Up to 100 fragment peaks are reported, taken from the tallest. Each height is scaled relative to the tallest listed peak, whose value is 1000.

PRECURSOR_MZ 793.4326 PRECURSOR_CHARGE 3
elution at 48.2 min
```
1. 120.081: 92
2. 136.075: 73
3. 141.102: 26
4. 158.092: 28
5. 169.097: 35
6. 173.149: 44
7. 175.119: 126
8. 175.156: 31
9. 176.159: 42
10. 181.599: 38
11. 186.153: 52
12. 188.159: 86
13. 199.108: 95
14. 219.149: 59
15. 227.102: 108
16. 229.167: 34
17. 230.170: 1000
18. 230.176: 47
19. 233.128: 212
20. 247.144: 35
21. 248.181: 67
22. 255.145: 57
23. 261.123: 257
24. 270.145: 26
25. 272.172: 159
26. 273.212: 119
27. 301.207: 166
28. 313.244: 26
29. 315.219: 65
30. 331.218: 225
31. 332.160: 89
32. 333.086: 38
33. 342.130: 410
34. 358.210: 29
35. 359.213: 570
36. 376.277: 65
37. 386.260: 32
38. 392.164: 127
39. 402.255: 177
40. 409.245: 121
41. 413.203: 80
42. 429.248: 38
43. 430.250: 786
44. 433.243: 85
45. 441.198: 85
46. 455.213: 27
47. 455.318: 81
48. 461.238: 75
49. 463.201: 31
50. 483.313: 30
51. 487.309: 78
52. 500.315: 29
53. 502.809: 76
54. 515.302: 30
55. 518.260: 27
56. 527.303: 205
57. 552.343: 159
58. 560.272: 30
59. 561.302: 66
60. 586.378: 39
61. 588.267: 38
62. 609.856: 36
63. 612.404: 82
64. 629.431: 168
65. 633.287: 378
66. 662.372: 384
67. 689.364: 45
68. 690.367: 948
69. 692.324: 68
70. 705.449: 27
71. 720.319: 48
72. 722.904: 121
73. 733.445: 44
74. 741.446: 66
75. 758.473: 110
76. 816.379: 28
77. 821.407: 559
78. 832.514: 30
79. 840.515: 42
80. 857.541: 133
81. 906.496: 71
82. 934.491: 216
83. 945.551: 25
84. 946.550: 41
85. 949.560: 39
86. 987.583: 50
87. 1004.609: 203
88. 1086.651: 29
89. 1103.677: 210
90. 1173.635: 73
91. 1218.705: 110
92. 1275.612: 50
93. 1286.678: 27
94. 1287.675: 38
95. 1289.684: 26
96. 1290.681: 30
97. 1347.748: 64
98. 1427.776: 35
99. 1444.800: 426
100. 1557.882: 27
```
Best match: (tmt)-EAPYMLPEDVFVEK(tmt)PR
Confidence: near certain
Elemental formula: C104[13C]8H174N22[15N]2O30S; Precursor mass error: +0.1 ppm; Share of listed intensity explained: 80%; Neutral mass: 2377.276 Da; Order taken from the database: none
Fragment ions:
120.081	imm. F
136.075	imm. Y
141.102	AP-CO internal
158.092	y1-NH3
169.097	AP internal
175.119	y1
199.108	PE-CO internal
219.149	VF-CO internal
227.102	PE internal
230.170	cleaved tag
233.128	PY-CO internal
247.144	VF internal
255.145	y2-NH3
261.123	PY internal
272.172	y2
315.219	y3²⁺
331.218	a1
332.160	APY internal
342.130	PED internal
359.213	b1
392.164	PYM internal
402.255	a2
430.250	b2
441.198	PEDV internal
455.213	LPED internal
455.318	K(tmt)P internal
461.238	DVFV internal
463.201	APYM internal
487.309	EK(tmt) internal
502.809	y6²⁺
527.303	b3
552.343	y7²⁺
586.378	VEK(tmt) internal
588.267	PEDVF internal
609.856	y8²⁺
612.404	y3-NH3
629.431	y3
662.372	a4
690.367	b4
722.904	y10²⁺
733.445	FVEK(tmt) internal
741.446	y4-NH3
758.473	y4
821.407	b5
840.515	y5-NH3
857.541	y5
906.496	a6
934.491	b6
987.583	y6-NH3
1004.609	y6
1086.651	y7-NH3
1103.677	y7
1218.705	y8
1275.612	b9
1347.748	y9
1427.776	y10-NH3
1444.800	y10
1557.882	y11

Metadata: The sample derives from Rattus norvegicus. Sample details: material: whole brain. Digestion enzyme: trypsin. Fragment spectra were generated by HCD and measured on Orbitrap Fusion.